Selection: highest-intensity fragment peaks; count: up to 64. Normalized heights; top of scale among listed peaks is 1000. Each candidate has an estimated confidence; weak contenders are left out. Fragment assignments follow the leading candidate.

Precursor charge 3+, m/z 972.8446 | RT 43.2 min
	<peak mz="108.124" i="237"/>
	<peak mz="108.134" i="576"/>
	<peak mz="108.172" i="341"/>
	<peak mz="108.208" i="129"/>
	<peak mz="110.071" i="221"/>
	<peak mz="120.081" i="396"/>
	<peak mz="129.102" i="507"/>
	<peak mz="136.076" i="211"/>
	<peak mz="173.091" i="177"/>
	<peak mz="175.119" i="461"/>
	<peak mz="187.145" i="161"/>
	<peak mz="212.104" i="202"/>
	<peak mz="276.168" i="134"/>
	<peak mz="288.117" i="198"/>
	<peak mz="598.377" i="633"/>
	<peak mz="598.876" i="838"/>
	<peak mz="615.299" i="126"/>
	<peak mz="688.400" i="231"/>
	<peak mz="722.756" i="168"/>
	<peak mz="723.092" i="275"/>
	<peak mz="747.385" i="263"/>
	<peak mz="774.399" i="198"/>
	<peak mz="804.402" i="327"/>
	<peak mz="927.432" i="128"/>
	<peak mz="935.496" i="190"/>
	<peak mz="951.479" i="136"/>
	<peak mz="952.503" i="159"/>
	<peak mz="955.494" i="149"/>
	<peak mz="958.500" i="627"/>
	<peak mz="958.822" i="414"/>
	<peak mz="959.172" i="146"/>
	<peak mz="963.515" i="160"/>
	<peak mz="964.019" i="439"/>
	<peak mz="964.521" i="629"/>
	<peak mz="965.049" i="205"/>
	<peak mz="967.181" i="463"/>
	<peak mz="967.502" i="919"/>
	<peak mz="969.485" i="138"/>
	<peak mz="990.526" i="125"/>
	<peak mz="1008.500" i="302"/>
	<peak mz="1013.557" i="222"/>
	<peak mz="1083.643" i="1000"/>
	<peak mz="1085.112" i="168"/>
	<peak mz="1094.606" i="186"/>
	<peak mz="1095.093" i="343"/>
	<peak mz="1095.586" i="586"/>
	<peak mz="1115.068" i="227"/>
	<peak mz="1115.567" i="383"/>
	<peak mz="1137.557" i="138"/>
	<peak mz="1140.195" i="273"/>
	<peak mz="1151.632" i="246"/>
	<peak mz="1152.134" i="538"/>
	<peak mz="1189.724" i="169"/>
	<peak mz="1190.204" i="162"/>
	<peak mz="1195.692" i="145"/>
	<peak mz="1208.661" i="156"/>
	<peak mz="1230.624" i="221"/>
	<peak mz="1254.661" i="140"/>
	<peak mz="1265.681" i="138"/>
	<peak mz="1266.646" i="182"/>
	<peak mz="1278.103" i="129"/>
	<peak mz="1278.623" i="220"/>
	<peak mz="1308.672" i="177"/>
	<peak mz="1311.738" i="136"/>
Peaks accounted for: 175.12 is y(1) +R, 598.38 is y(10) 2+, 935.50 is y(16) 2+, 964.02 is y(17) 2+ +G, 1013.56 is y(18) 2+ +V, 1095.09 is y(19) 2+ +Y, 1151.63 is y(20) 2+ +I, 1265.68 is y(22) 2+ +DI, 173.09 is b(2) +TA, 288.12 is b(3) +D, 615.30 is b(6) +VDI, 990.53 is b(9) +IYV, 1254.66 is b(23) 2+, 955.49 is y(17)-NH3 2+, 967.18 is prec-NH3 3+, 110.07 is immonium H, 136.08 is immonium Y, 598.88 is y(10) 2+ 13C, 964.52 is y(17) 2+ 13C, 1095.59 is y(19) 2+ 13C, 1152.13 is y(20) 2+ 13C
First choice: TADVDIIYVGDMVVN[Deamidated]DPPRLILPHPR - 0.40

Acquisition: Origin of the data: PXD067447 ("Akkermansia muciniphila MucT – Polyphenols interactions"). This one is from Akkermansia muciniphila ATCC BAA-835. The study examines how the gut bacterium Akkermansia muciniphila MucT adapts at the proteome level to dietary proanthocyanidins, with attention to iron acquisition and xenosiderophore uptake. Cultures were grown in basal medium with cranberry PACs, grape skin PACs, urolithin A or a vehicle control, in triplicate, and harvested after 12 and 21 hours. Conditions of this sample: strain: MucT (ATCC BAA-835); material: cells; medium: basal medium; treatment: vehicle control; time: 21 h. Digestion of the proteins employed trypsin. The mass spectrometer used was Orbitrap Exploris 480, with HCD as the fragmentation method.